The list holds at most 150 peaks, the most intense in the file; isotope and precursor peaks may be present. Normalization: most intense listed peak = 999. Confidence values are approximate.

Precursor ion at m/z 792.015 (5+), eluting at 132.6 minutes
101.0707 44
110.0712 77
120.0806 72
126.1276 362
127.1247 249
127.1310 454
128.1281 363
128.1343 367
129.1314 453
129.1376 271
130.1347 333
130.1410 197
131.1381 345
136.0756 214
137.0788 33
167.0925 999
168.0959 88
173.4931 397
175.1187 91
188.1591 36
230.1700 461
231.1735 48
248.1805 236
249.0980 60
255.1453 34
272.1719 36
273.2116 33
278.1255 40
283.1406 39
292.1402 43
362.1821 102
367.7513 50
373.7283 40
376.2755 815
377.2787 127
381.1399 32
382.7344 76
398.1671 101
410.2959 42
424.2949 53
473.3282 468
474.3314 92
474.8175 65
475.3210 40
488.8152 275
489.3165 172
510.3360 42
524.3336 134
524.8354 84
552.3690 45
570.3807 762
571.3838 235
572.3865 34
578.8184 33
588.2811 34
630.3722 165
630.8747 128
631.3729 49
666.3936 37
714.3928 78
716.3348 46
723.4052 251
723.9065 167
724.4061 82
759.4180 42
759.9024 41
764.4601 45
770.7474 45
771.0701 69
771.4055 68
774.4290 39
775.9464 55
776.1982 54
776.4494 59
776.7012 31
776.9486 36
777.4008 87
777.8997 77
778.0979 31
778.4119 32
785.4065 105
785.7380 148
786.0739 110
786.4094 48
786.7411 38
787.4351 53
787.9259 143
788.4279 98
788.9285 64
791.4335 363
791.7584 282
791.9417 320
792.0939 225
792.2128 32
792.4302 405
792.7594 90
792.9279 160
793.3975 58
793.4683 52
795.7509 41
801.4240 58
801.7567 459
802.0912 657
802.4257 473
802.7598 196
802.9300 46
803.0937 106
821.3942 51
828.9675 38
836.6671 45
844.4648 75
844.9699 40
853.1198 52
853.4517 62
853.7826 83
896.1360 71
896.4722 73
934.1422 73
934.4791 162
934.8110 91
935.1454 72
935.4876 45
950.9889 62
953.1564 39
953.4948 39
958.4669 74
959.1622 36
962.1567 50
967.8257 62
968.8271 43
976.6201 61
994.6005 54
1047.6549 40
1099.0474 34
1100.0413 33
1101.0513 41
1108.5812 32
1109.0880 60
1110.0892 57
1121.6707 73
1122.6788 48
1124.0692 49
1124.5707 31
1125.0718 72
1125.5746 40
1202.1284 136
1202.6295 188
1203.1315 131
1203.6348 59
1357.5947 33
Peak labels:
- y1, 376.2755
- y3, 570.3807
- b17^3+ isotope, 802.0912
- b17^3+ 2nd isotope, 802.4257
- y2, 473.3282
- whole tag, 230.1700
- b17^3+, 801.7567
- reporter, 127.1310
- reporter, 129.1314
- reporter, 128.1343
- reporter, 128.1281
- reporter, 126.1276
- reporter, 131.1381
- reporter, 130.1347
- b4^2+, 488.8152
- reporter, 129.1376
- b9^2+, 723.4052
- reporter, 127.1247
- y3 isotope, 571.3838
- imm. Y, 136.0756
- reporter, 130.1410
- b17^3+ 3rd isotope, 802.7598
- b17^2+ isotope, 1202.6295
- b4^2+ isotope, 489.3165
- b9^2+ isotope, 723.9065
- b7^2+, 630.3722
- b21^3+ isotope, 934.4791
- b10^2+, 787.9259
- b17^2+, 1202.1284
- b5^2+, 524.3336
- b17^2+ 2nd isotope, 1203.1315
- b7^2+ isotope, 630.8747
- y1 isotope, 377.2787
- internal DPGQ, 398.1671
- b10^2+ isotope, 788.4279
- y2 isotope, 474.3314
- b21^3+ 2nd isotope, 934.8110
- y11^2+, 777.4008
- b5^2+ isotope, 524.8354
- b19^3+ 2nd isotope, 853.7826
- b9^2+ 2nd isotope, 724.4061
- b15^3+, 714.3928
- y11^2+ isotope, 777.8997
- imm. H, 110.0712
- y4^2+, 382.7344
- b11^2+, 844.4648
- b21^3+, 934.1422
- b21^3+ 3rd isotope, 935.1454
- imm. F, 120.0806
- b10^2+ 2nd isotope, 788.9285
- b19^3+ isotope, 853.4517
- b22^3+, 967.8257
- b4, 976.6201
- b17^2+ 3rd isotope, 1203.6348
- b3^2+, 424.2949
- b19^3+, 853.1198
- b2^2+, 367.7513
- b7^2+ 2nd isotope, 631.3729
- whole tag isotope, 231.1735
- internal PRAEFD, 716.3348
- y4, 764.4601
- y3-H2O, 552.3690
- imm. Q, 101.0707
- internal H[+57.0215]P, 292.1402
- b11^2+ isotope, 844.9699
- b5, 1047.6549
- internal PGQ, 283.1406
- y3 2nd isotope, 572.3865
- y7^2+, 578.8184
- imm. Y isotope, 137.0788
Best candidate: [+229.1629]-FK[+229.1629]LEAPDADELPRAEFDPGQDTYQH[+57.0215]PPK[+229.1629]
Probability: 0.90
Monoisotopic mass: 3955.0361 Da
Explained intensity: 64%
Neutral mass: 3955.039 Da
Stretches of unproven order: F1-K2, P6-D7, A8-D9, P12-E15, F16-D17, P18-G19, Q20-D21, Y23-Q24

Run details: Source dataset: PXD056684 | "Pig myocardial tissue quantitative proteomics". The sample was sourced from Sus scrofa domesticus. Sample details: strain: Large White; material: myocardial tissue. Cleaved with trypsin. For these measurements the instrument was Orbitrap Fusion and fragmentation was done by HCD.